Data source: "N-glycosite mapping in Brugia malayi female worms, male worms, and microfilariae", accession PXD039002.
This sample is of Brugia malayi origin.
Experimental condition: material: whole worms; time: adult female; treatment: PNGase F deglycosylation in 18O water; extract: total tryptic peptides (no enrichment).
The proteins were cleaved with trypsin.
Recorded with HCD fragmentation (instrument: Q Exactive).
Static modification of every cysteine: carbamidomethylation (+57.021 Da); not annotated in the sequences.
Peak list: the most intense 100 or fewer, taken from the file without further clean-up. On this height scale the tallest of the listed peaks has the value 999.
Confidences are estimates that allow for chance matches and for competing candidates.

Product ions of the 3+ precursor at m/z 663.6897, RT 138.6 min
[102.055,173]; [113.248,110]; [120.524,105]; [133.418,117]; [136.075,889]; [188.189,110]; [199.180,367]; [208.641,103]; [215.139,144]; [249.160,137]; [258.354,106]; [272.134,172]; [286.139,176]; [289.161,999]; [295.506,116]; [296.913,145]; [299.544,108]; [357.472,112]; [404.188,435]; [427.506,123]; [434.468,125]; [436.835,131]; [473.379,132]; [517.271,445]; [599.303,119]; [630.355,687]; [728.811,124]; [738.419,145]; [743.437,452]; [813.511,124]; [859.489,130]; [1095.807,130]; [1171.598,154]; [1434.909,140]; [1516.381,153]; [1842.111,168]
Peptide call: IEDLGALLEEYLILDNR
Estimated confidence: fairly confident, 90%
PTMs: none
Matched intensity: 58%
Bond coverage: 6 of 16
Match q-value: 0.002
Species: Brugia malayi
Matched peaks: immonium E (102.055), immonium Y (136.075), a2 (215.139), y2-NH3 (272.134), internal DLG (286.139), y2 (289.161), y3 (404.188), y4 (517.271), b6 (599.303), y5 (630.355), y6 (743.437)